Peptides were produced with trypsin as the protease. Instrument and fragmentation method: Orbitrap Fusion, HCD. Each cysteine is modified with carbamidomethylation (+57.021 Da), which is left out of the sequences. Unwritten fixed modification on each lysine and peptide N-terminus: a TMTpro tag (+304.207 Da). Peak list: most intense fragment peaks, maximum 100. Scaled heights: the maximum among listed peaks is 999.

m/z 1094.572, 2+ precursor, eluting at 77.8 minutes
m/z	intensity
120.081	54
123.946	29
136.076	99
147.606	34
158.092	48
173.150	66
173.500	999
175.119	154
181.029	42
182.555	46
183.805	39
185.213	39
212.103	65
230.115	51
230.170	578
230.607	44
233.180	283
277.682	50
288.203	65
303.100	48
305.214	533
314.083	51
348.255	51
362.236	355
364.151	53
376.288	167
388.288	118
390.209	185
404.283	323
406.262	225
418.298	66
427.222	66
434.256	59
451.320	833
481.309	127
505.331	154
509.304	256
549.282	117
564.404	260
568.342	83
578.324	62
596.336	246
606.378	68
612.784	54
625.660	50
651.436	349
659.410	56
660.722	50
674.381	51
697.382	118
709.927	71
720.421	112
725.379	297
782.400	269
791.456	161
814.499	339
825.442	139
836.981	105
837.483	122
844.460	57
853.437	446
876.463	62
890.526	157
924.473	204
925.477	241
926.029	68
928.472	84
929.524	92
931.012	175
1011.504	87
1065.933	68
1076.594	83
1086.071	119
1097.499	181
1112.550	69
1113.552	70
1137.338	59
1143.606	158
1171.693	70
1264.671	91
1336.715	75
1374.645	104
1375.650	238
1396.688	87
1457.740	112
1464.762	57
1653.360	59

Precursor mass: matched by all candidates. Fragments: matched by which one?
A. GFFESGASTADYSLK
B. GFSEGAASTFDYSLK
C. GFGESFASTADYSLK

B

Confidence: 99%
Annotated peaks:
* 451.320 = y1
* 564.404 = y2
* 651.436 = y3
* 814.499 = y4
* 929.524 = y5
* 1076.594 = y6
* 1264.671 = y8
* 362.236 = b1
* 509.304 = b2
* 596.336 = b3
* 725.379 = b4
* 782.400 = b5
* 853.437 = b6
* 924.473 = b7
* 1011.504 = b8
* 1112.550 = b9
* 1374.645 = b11
* 578.324 = b3-H2O
* 481.309 = a2
* 568.342 = a3
* 697.382 = a4
* 825.442 = a6
* 212.103 = int. AAS-H2O
* 230.115 = int. AAS
* 364.151 = int. FSE
* 120.081 = immonium F
* 136.076 = immonium Y
* 305.214 = cleaved tag
* 1113.552 = b9 iso1